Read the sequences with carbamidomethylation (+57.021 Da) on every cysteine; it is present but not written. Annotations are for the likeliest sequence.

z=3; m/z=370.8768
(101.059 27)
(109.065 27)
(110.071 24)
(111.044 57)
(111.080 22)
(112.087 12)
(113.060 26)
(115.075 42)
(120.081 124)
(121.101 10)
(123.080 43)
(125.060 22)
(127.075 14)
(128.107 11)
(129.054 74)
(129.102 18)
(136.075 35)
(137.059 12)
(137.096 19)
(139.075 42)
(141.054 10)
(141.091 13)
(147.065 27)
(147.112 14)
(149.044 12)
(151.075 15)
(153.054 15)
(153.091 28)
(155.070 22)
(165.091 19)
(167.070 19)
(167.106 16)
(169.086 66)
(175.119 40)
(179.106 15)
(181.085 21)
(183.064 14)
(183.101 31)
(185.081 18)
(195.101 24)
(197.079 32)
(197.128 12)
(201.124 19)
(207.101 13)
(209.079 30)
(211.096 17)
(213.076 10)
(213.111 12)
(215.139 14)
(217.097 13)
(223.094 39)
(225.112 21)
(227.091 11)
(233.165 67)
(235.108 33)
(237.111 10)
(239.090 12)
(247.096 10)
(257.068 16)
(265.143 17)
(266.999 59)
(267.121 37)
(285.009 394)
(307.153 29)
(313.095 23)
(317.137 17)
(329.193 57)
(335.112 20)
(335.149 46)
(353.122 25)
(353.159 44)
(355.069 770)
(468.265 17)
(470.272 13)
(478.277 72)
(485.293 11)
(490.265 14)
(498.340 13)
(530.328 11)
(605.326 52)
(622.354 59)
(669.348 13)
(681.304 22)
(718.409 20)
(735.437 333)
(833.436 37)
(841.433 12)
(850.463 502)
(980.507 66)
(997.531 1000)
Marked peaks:
y1 +R: 175.119
y3 +PG: 329.193
y4 +R: 485.293
y5 +H: 622.354
y6 +I: 735.437
y7 +D: 850.463
y8 +F: 997.531
y4-17: 468.265
y5-17: 605.326
y6-17: 718.409
y7-17: 833.436
y8-17: 980.507
y8-18^2+: 490.265
a2: 233.165
Imm-H: 110.071
Imm-R-17: 112.087
Imm-F: 120.081
Assignment: IFDIHRPGR (very strong, 99%)
PTMs: none
Calculated mass: 1109.6094 Da
Matched intensity: 46%
Bonds covered: 7 of 8
Neutral mass: 1109.609 Da

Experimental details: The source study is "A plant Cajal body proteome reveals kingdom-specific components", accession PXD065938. The sample material stems from Nicotiana benthamiana. Conditions of this sample: material: leaf nuclear fractions and isolated Cajal bodies; extract: fluorescence-activated sorted nuclei and particles, crosslink reversed; method: label-free, Orbitrap Exploris 480, top20 HCD; pooled peak list. The digest was prepared with trypsin. These are deconvoluted peaks, so an ion of higher charge, the precursor included, can appear at its 1+ m/z.